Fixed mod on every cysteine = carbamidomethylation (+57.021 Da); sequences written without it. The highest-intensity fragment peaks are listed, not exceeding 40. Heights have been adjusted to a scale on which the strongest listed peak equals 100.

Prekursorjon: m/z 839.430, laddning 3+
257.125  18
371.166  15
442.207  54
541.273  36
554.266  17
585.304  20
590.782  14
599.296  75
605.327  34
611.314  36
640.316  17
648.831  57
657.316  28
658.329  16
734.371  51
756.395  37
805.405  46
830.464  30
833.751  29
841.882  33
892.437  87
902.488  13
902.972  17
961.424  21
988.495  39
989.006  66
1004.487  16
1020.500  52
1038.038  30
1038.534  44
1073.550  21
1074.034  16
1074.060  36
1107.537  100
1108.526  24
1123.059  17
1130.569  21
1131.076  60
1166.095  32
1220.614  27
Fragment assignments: 1020.500: y10, 1107.537: y11 +S, 554.266: y11++, 1220.614: y12 +I, 902.488: y17++, 988.495: y19++ +GD, 1038.038: y20++ +V, 1073.550: y21++ +A, 1130.569: y22++ +N, 1166.095: y23++ +A, 257.125: b3 +NAA, 371.166: b4 +N, 442.207: b5 +A, 541.273: b6 +V, 599.296: b12++, 648.831: b13++ +V, 590.782: b12-NH3++, 640.316: b13-NH3++, 833.751: parent-NH3+++, 1038.534: y20++ iso1, 1074.060: y21++ iso1
Putative peptide: NAANAVGDKINEVISGSSAEANKEK (strong)
Calculated mass: 2515.2514 Da; Intensity explained: 53%; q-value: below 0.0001; Measured neutral mass: 2515.268 Da

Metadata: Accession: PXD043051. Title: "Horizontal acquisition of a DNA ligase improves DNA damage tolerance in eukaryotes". In terms of species, the sample is from Adineta vaga. Recorded for this sample: material: whole animal soluble protein extract. The sample was digested using trypsin. The experiment used timsTOF Pro as its mass spectrometer.